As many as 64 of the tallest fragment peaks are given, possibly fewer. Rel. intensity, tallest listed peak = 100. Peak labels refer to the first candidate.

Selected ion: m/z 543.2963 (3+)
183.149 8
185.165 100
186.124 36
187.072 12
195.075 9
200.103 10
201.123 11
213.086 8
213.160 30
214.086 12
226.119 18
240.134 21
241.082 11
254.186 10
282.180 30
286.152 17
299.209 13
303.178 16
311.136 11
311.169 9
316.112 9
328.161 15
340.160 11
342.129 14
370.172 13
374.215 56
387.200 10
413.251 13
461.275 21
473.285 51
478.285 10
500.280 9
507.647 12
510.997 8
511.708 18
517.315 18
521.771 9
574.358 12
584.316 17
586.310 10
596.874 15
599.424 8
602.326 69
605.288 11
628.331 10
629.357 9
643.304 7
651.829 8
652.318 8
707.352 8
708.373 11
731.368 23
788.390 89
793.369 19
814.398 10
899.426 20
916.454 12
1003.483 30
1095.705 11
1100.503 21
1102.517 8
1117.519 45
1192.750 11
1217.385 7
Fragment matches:
303.178 y2 +QR
374.215 y3 +A
473.285 y4 +V
602.326 y5 +E
731.368 y6 +E
788.390 y7 +G
916.454 y8 +Q
1003.483 y9 +S
1117.519 y10 +N
651.829 y11++ +K(+57.02)
708.373 y12++ +L
213.160 b2 +VI
286.152 y2-NH3
584.316 y5-H2O
899.426 y8-NH3
1100.503 y10-NH3
643.304 y11-NH3++
185.165 a2
187.072 internal GE
200.103 internal AQ
299.209 internal LK(+57.02)
316.112 internal GEE
387.200 internal K(+57.02)NS
413.251 internal LK(+57.02)N
500.280 internal LK(+57.02)NS
Sequence: VILK(+57.02)NSQGEEVAQR
Conf.: 0.90
Other candidates: -
Formula: C68H118N22O24; Theoretical neutral mass: 1626.8689 Da; Mass error: -1.1 ppm; Bonds covered: 11 of 13; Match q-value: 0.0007; Protein: Lamin-B1 (LMNB1, P20700); Residues: 529-542; Observed mass: 1626.867 Da; Order not shown by the fragments: V1-I2, Q13-R14

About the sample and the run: Proteins were digested with trypsin. Instrument used: Q Exactive. Fragmentation used: HCD.